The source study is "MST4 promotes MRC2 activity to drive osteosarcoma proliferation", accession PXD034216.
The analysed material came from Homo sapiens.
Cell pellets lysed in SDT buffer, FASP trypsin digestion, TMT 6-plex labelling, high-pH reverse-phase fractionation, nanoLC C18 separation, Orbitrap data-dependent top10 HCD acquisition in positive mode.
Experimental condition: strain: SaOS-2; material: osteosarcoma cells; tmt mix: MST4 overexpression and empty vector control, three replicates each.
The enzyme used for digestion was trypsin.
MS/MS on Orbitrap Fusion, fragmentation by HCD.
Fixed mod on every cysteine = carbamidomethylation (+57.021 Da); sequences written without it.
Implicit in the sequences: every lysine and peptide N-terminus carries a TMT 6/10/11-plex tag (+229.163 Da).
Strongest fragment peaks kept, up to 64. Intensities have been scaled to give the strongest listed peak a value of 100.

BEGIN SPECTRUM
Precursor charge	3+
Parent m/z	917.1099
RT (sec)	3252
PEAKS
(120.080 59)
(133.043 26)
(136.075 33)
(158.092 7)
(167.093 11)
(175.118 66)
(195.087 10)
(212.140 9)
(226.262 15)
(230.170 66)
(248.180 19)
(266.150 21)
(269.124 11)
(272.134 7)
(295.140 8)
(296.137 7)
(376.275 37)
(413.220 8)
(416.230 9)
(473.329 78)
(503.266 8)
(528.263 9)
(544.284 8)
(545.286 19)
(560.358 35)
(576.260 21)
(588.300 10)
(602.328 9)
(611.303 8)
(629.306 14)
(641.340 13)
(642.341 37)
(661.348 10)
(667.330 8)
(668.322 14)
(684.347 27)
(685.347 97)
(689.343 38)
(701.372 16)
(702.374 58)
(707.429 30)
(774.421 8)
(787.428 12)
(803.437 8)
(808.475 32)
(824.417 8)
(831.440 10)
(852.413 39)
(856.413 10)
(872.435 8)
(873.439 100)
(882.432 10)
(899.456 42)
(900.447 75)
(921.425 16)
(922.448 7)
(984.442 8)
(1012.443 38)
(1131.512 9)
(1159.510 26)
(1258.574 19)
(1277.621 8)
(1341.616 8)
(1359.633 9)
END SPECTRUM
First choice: GECLYCFVTLCDGHTFSPK
Confidence in the match: 0.99
Not ruled out: none found
Modifications: only the fixed ones
Formula: C116[13C]8H187N27[15N]2O35S3
Error: -1.3 ppm
Matched intensity: 43%
Bonds covered: 14 of 18
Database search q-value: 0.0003
Precursor neutral mass: 2748.308 Da
Annotation: 473.329 is y2, 230.170 is intact tag, 120.080 is immonium F, 852.413 is b5, 1012.443 is b6, 689.343 is b4, 376.275 is y1, 560.358 is y3, 136.075 is immonium Y, 808.475 is y5, 707.429 is y4, 1159.510 is b7, 133.043 is immonium C(cam), 576.260 is b3, 1258.574 is b8, 1359.633 is b9, 1131.512 is a7, 416.230 is b2, 1277.621 is y9, 1341.616 is b9-H2O, 824.417 is a5, 984.442 is a6, 296.137 is int(GHT)